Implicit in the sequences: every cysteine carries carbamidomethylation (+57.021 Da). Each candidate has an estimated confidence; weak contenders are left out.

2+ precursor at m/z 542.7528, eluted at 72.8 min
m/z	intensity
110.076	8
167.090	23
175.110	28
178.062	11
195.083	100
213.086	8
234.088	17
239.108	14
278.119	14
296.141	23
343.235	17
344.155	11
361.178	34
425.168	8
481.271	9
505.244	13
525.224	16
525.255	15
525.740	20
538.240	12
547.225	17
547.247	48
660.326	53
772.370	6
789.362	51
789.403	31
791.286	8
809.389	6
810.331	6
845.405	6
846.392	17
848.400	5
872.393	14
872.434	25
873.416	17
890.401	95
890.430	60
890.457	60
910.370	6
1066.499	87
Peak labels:
| m/z | ion |
|---|---|
| 167.090 | a(2)+ |
| 296.141 | b(3)+ |
| 344.155 | y(3)-NH3+ |
| 361.178 | y(3)+ |
| 505.244 | y(9)-H2O++ |
| 547.247 | y(5)+ |
| 660.326 | y(6)+ |
| 789.362 | y(7)+ |
| 890.430 | y(8)+ |
Top candidate: GHTELGEGER (prob. 0.99)
Elemental formula: C43H69N15O18
Theoretical neutral mass: 1083.4945 Da
Mass error: -3.2 ppm
Intensity explained: 31%
Cleavages seen: 5 of 9

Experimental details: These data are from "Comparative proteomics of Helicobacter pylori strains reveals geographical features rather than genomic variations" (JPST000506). The sample: organism: Helicobacter pylori. Protein digestion was performed with trypsin.